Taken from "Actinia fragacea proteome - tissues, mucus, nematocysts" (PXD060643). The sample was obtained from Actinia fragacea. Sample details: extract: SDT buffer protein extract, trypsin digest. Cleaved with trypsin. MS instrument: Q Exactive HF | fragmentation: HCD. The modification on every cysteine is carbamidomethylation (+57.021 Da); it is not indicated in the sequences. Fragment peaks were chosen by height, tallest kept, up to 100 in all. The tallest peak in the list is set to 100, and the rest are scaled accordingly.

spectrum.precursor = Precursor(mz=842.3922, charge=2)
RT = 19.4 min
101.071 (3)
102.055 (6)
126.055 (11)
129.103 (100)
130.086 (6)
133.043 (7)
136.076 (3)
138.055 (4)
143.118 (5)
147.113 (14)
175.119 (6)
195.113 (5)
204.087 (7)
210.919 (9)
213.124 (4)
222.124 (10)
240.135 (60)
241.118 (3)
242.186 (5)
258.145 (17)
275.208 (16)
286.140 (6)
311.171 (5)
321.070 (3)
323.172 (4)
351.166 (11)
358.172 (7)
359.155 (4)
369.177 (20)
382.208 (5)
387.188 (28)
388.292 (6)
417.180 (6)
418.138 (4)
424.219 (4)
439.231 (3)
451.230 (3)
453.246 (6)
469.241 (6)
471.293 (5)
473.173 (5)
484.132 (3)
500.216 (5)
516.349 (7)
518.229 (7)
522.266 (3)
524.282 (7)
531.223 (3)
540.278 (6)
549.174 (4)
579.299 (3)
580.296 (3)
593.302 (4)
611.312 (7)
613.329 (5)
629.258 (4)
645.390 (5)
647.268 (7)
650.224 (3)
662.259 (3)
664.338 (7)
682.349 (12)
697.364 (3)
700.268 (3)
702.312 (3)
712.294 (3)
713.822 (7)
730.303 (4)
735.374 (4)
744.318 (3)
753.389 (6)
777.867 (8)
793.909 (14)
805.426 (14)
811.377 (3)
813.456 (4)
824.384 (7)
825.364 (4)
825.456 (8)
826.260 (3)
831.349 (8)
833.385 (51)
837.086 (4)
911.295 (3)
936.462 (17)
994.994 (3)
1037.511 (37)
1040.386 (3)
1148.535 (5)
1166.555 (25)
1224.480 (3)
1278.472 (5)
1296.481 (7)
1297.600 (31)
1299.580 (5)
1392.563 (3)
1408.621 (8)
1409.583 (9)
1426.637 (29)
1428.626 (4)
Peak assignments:
Q immonium	101.07
a1	102.06
y1-H2O	129.10
y1-NH3	130.09
C(cam) immonium	133.04
y1	147.11
b2-H2O	240.14
b2-NH3	241.12
int. LK	242.19
b2	258.15
y2	275.21
b3-H2O	369.18
b3	387.19
y3	388.29
int. CEQ	418.14
b4-H2O	500.22
y4	516.35
b4	518.23
int. CEQL	531.22
b5-H2O	629.26
y5	645.39
b5	647.27
y11++	713.82
b6-H2O	730.30
y12++	777.87
y6	805.43
precursor-H2O++	833.39
y7	936.46
y8	1037.51
y9-H2O	1148.54
y9	1166.56
b10-H2O	1278.47
b10	1296.48
y10	1297.60
b11-NH3	1392.56
y11-H2O	1408.62
b11	1409.58
y11	1426.64
Top candidate: EKEMETMCEQLKK
Probability: 0.99
PTMs: only the fixed ones | Chemical formula: C68H118N18O25S3 | Theoretical neutral mass: 1682.7678 Da | Mass error: +1.2 ppm | Intensity explained: 65% | Backbone bonds with an ion: 12 of 12 | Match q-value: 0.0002 | Protein: ATP synthase subunit d, mitochondrial (LOC116302693, A0A6P8ILQ7)